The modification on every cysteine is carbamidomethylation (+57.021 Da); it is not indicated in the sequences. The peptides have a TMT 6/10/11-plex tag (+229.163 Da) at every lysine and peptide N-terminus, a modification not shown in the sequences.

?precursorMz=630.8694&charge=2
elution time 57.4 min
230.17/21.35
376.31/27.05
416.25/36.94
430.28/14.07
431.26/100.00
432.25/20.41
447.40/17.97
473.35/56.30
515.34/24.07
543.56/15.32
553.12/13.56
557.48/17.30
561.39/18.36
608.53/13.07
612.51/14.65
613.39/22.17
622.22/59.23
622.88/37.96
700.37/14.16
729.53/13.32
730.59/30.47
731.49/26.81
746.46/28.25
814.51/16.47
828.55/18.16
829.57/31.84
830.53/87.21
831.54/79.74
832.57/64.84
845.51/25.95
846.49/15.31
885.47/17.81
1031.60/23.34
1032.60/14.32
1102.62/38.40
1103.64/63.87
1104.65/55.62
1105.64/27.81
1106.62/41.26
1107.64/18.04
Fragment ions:
y1	376.31
b2	416.25
y2-17	430.28
y2	447.40
b3	515.34
y3	561.39
parent-18^2+	622.22
b5	700.37
y5-17	729.53
y5	746.46
b6	814.51
y6-17	828.55
y6	845.51
y6 isotope	846.49
b7	885.47
Best hit: GEVNANAK
Confidence in the match: confident
Elemental formula: C48[13C]8H95N13[15N]2O17
Calculated monoisotopic mass: 1259.7239 Da
Error: +0.2 ppm
Intensity explained: 27%
Bond coverage: 5 of 7
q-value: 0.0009
Protein's organism: Homo sapiens
Measured neutral mass: 1259.724 Da

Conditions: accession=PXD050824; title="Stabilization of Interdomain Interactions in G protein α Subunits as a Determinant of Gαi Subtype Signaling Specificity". In terms of species, the sample is from Homo sapiens. Proteins were digested with trypsin. Which instrument and fragmentation? Orbitrap Fusion and CID. Expect fragment mass errors of up to 0.5 m/z.